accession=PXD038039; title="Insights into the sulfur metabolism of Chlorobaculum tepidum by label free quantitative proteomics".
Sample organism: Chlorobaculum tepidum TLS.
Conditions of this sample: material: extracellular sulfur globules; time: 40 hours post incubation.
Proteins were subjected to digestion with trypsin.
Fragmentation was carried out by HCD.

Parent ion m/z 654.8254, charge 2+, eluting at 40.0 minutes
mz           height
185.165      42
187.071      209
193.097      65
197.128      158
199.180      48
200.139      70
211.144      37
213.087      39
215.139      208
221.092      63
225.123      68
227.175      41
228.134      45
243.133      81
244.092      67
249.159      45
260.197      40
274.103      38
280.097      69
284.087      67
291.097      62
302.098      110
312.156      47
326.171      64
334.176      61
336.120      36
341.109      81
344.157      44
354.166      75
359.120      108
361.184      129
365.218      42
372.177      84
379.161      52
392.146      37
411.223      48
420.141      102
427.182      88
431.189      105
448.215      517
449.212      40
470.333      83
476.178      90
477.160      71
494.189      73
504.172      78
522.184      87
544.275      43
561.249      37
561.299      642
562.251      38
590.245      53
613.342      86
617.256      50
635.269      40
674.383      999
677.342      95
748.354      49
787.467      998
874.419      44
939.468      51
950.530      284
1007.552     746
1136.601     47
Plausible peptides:
1) DGEGYLLISGER (prob. 0.99)
Chemical formula: C56H89N15O21; Calculated mass: 1307.6357 Da; Bond coverage: 8 of 11; Source protein: Partitioning protein, ParB family (CT1851, Q8KBD7); Location: 81-92
Explained peaks: 187.07: int(GE); 193.10: int(GY-CO); 199.18: int(LL-CO); 221.09: int(GY); 227.18: int(LL); 244.09: int(GEG); 274.10: a3; 284.09: b3-H2O; 302.10: b3; 334.18: int(GYL); 341.11: b4-H2O; 344.16: y3-NH3; 359.12: b4; 361.18: y3; 431.19: y4-NH3; 448.22: y4; 494.19: a5; 504.17: b5-H2O; 522.18: b5; 544.28: y5-NH3; 561.30: y5; 617.26: b6-H2O; 635.27: b6; 674.38: y6; 748.35: b7; 787.47: y7; 950.53: y8; 1007.55: y9; 1136.60: y10